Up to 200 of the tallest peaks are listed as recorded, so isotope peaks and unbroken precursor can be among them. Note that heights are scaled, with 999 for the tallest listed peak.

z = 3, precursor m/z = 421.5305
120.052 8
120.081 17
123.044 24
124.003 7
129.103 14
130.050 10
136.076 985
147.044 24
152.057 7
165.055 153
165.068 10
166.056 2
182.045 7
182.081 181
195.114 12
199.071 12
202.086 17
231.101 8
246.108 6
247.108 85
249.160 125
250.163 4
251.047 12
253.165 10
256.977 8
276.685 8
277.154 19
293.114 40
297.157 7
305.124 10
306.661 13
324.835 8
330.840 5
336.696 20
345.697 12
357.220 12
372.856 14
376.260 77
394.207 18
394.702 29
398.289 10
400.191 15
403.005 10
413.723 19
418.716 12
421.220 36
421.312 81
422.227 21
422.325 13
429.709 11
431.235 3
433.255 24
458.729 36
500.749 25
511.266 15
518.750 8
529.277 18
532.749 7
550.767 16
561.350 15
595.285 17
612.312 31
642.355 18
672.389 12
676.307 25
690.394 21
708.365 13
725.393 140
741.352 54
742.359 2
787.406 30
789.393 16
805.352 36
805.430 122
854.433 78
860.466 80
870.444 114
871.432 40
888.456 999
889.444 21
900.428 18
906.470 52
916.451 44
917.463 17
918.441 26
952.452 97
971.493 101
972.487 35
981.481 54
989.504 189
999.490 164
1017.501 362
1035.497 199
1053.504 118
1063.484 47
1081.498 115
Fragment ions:
b7-CH4SO 888.456
Imm-Y 136.076
b8-CH4SO 1017.501
y1 182.081
a2 249.160
b6 805.430
a8 1053.504
b8 1081.498
b7 952.452
b8-H2O 1063.484
y2-H2O 293.114
b6-H2O 787.406
b6-NH3 2+ 394.702
b3 433.255
b5 690.394
b5-H2O 2+ 336.696
b2 277.154
b6-H2O 2+ 394.207
b4 561.350
b5-H2O 672.389
b5 2+ 345.697
internal LRK 398.289
a2 13C 250.163
Assignment: YLRKEDM[+15.9949]EY
Estimated confidence: near certain
Elemental formula: C55H83N13O19S; Theoretical neutral mass: 1261.5649 Da; Precursor mass error: +3.8 ppm; Cleavages seen: 7 of 8; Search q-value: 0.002; From protein: Serine/arginine-rich splicing factor 9 (SRSF9, Q13242); Location: 152-160; Precursor neutral mass: 1261.570 Da; Order not shown by the fragments: Y1-L2

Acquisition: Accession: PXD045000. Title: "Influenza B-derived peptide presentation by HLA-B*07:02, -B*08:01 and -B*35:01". Derived from Homo sapiens. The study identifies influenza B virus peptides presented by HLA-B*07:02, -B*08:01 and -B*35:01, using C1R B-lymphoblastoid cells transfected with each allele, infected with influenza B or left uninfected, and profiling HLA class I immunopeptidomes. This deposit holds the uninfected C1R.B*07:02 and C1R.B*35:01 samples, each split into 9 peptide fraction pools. These peptides were analyzed without prior protease digestion. The instrument was Q Exactive.